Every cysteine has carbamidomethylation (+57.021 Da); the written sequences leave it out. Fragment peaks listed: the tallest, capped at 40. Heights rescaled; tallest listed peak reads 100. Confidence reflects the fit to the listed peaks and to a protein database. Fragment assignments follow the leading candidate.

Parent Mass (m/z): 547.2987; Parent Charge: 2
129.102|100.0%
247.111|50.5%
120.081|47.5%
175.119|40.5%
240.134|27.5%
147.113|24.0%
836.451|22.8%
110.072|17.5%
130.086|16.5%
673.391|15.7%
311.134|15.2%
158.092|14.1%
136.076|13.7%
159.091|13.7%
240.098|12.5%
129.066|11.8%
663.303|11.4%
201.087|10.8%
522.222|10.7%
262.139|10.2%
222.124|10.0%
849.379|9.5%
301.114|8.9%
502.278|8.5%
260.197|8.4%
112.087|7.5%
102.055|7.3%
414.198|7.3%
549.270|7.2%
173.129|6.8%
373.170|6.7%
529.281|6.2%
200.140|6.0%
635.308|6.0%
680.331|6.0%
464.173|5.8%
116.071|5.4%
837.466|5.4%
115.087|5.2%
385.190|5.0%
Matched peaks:
129.102: y1-H2O
240.134: b2-H2O
147.113: y1
836.451: y7
130.086: y1-NH3
673.391: y6
136.076: immonium Y
301.114: GDQ internal
260.197: y2
102.055: a1
414.198: GDQL internal
Matches:
  EKYGDQLLK (99%)
Modified residues: none; Calculated monoisotopic mass: 1092.5815 Da; Explained intensity: 40%; Bonds covered: 4 of 8; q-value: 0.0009; Protein: Eukaryotic translation initiation factor 3 subunit L (NCU06279, Q7SB62); Residues: 314-322; Order not fixed by the main ion series: E1-K2, G4-L7

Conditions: The sample is from Neurospora crassa. Sample conditions: strain: FGSC 2489; genotype: wild type; medium: Vogel's salts, pre-grown on 2% sucrose; treatment: glucomannodextrins; dose: 2 mM; time: 2 minute. The protease used was trypsin. Acquired on Q Exactive.